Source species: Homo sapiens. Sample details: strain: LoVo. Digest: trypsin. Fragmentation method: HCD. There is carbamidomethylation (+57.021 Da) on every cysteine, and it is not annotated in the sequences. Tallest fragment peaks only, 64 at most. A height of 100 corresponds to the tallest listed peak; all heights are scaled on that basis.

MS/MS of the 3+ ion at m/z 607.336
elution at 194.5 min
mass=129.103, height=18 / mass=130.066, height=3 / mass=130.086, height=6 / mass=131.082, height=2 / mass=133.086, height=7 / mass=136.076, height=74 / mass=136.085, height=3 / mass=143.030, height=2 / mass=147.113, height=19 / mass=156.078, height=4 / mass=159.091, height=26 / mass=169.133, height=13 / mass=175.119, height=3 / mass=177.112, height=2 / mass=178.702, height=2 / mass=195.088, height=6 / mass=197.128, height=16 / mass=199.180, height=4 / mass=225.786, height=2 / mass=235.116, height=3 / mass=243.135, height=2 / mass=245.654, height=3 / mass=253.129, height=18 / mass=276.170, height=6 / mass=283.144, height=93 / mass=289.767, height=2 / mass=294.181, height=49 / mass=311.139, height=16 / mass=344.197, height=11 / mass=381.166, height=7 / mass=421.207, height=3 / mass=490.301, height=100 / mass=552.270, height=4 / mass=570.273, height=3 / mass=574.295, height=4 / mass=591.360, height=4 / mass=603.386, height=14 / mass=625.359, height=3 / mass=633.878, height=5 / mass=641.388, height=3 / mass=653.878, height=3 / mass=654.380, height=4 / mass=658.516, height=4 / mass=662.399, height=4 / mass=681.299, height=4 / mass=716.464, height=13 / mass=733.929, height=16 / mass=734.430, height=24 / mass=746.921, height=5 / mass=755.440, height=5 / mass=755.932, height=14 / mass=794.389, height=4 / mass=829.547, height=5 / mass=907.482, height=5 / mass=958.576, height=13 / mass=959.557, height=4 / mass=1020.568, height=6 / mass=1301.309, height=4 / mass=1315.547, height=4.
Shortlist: {"(carb)-FYWGHKEILIPVFK": "75%", "FYWGHK(carb)EILIPVFK": "25%"}
The site of the modification is ambiguous.
Protein match: ATP-citrate synthase (ACLY, P53396) | Species: Homo sapiens | Precursor neutral mass: 1818.986 Da
Ion assignments for the leading candidate: 490.301 [y4] | 136.076 [immonium Y] | 294.181 [y2] | 159.091 [immonium W] | 734.430 [y12++ M+1] | 147.113 [y1] | 129.103 [y1-H2O] | 197.128 [y3++] | 733.929 [y12++] | 603.386 [y5] | 716.464 [y6] | 344.197 [PVF internal] | 381.166 [WGH internal] | 276.170 [y2-H2O] | 130.086 [y1-NH3] | 195.088 [GH internal] | 829.547 [y7] | 245.654 [y4++] | 243.135 [EI internal]